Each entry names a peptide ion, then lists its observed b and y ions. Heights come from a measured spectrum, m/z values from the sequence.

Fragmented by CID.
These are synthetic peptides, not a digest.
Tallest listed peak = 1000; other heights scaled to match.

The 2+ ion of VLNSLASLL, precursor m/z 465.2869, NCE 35
x: 598.356, y: 1000, ann: b6;
x: 245.186, y: 726, ann: y2;
x: 798.472, y: 658, ann: b8;
x: 332.218, y: 630, ann: y3;
x: 403.255, y: 384, ann: y4;
x: 527.319, y: 329, ann: b5;
x: 685.388, y: 329, ann: b7;
x: 414.235, y: 82, ann: b4;
x: 516.339, y: 68, ann: y5;
x: 132.102, y: 41, ann: y1;
x: 327.203, y: 41, ann: b3;
x: 603.371, y: 41, ann: y6;
x: 213.160, y: 27, ann: b2;
x: 717.414, y: 27, ann: y7

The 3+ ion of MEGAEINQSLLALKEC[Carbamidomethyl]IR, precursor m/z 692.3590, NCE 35
x: 907.993, y: 1000, ann: y16^2+;
x: 972.515, y: 540, ann: y17^2+;
x: 577.276, y: 270, ann: y4;
x: 261.090, y: 180, ann: b2;
x: 843.964, y: 180, ann: y14^2+;
x: 779.443, y: 150, ann: y13^2+;
x: 879.483, y: 120, ann: y15^2+;
x: 448.234, y: 110, ann: y3;
x: 722.901, y: 100, ann: y12^2+;
x: 318.112, y: 60, ann: b3;
x: 601.850, y: 60, ann: y10^2+;
x: 631.276, y: 60, ann: b6;
x: 389.149, y: 50, ann: b4;
x: 665.879, y: 50, ann: y11^2+;
x: 518.192, y: 40, ann: b5;
x: 814.422, y: 40, ann: b15^2+;
x: 288.203, y: 30, ann: y2;
x: 445.250, y: 30, ann: y7^2+;
x: 749.900, y: 30, ann: b14^2+;
x: 818.455, y: 30, ann: y6;
x: 960.409, y: 30, ann: b9;
x: 558.334, y: 20, ann: y9^2+;
x: 745.319, y: 20, ann: b7;
x: 873.377, y: 20, ann: b8;
x: 889.492, y: 20, ann: y7;
x: 894.437, y: 20, ann: b16^2+;
x: 950.979, y: 20, ann: b17^2+;
x: 1073.493, y: 20, ann: b10;
x: 1257.614, y: 20, ann: b12;
x: 353.189, y: 10, ann: y5^2+;
x: 705.371, y: 10, ann: y5

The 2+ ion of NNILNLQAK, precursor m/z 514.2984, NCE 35
x: 686.420, y: 1000, ann: y6;
x: 342.177, y: 480, ann: b3;
x: 799.504, y: 350, ann: y7;
x: 573.336, y: 290, ann: y5;
x: 229.093, y: 260, ann: b2;
x: 455.261, y: 80, ann: b4;
x: 459.293, y: 80, ann: y4;
x: 343.713, y: 60, ann: y6^2+;
x: 346.208, y: 60, ann: y3;
x: 218.150, y: 40, ann: y2;
x: 457.277, y: 30, ann: y8^2+;
x: 569.304, y: 30, ann: b5;
x: 682.388, y: 30, ann: b6;
x: 810.447, y: 30, ann: b7;
x: 230.150, y: 20, ann: y4^2+;
x: 881.484, y: 20, ann: b8;
x: 400.255, y: 10, ann: y7^2+

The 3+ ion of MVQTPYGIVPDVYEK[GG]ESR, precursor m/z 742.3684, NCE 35
x: 883.441, y: 1000, ann: y14^2+;
x: 997.995, y: 830, ann: y16^2+;
x: 618.796, y: 760, ann: y9^2+;
x: 989.512, y: 610, ann: b9;
x: 933.965, y: 470, ann: y15^2+;
x: 668.331, y: 230, ann: y10^2+;
x: 1236.585, y: 210, ann: y9;
x: 460.222, y: 160, ann: b4;
x: 925.437, y: 140, ann: y6;
x: 359.175, y: 110, ann: b3;
x: 834.915, y: 110, ann: y13^2+;
x: 724.873, y: 90, ann: y11^2+;
x: 720.339, y: 80, ann: b6;
x: 890.444, y: 80, ann: b8;
x: 633.331, y: 70, ann: y4;
x: 1047.529, y: 70, ann: y17^2+;
x: 762.374, y: 60, ann: y5;
x: 231.116, y: 50, ann: b2;
x: 463.222, y: 50, ann: y6^2+;
x: 512.757, y: 50, ann: y7^2+;
x: 262.151, y: 40, ann: y2;
x: 753.383, y: 40, ann: y12^2+;
x: 391.194, y: 30, ann: y3;
x: 777.360, y: 30, ann: b7;
x: 982.477, y: 30, ann: b16^2+;
x: 1139.533, y: 30, ann: y8;
x: 557.275, y: 20, ann: b5;
x: 1025.993, y: 20, ann: b17^2+;
x: 1335.654, y: 20, ann: y10;
x: 381.691, y: 10, ann: y5^2+;
x: 917.956, y: 10, ann: b15^2+;
x: 1024.506, y: 10, ann: y7;
x: 1201.592, y: 10, ann: b11;
x: 1300.661, y: 10, ann: b12

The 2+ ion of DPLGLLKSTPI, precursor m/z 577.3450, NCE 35
x: 925.535, y: 1000, ann: b9;
x: 229.155, y: 610, ann: y2;
x: 658.413, y: 410, ann: y6;
x: 828.519, y: 380, ann: y8;
x: 496.277, y: 360, ann: b5;
x: 545.329, y: 360, ann: y5;
x: 609.361, y: 250, ann: b6;
x: 511.798, y: 170, ann: b10^2+;
x: 519.832, y: 150, ann: y10^2+;
x: 326.171, y: 140, ann: b3;
x: 771.497, y: 140, ann: y7;
x: 471.305, y: 130, ann: y9^2+;
x: 383.193, y: 120, ann: b4;
x: 737.456, y: 100, ann: b7;
x: 412.747, y: 60, ann: b8^2+;
x: 824.488, y: 50, ann: b8;
x: 941.603, y: 50, ann: y9;
x: 330.202, y: 40, ann: y3;
x: 463.271, y: 40, ann: b9^2+;
x: 213.087, y: 30, ann: b2;
x: 417.234, y: 30, ann: y4;
x: 369.231, y: 10, ann: b7^2+

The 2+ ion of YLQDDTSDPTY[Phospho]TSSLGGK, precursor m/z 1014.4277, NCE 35
x: 1090.482, y: 1000, ann: y10;
x: 938.374, y: 440, ann: b8;
x: 1205.509, y: 310, ann: y11;
x: 1292.541, y: 260, ann: y12;
x: 649.352, y: 240, ann: y7;
x: 1393.588, y: 200, ann: y13;
x: 876.354, y: 150, ann: y16^2+;
x: 1379.504, y: 140, ann: b11;
x: 1623.642, y: 140, ann: y15;
x: 1508.615, y: 100, ann: y14;
x: 892.381, y: 90, ann: y8;
x: 548.304, y: 80, ann: y6;
x: 1767.700, y: 80, ann: b15;
x: 635.267, y: 70, ann: b5;
x: 736.315, y: 60, ann: b6;
x: 520.240, y: 50, ann: b4;
x: 823.347, y: 50, ann: b7;
x: 461.272, y: 40, ann: y5;
x: 932.896, y: 40, ann: y17^2+;
x: 993.429, y: 40, ann: y9;
x: 405.213, y: 30, ann: b3;
x: 1136.474, y: 30, ann: b10;
x: 1480.552, y: 30, ann: b12;
x: 374.240, y: 20, ann: y4;
x: 545.744, y: 20, ann: y10^2+;
x: 1654.616, y: 20, ann: b14;
x: 697.298, y: 10, ann: y13^2+;
x: 812.325, y: 10, ann: y15^2+;
x: 1824.721, y: 10, ann: b16;
x: 1881.743, y: 10, ann: b17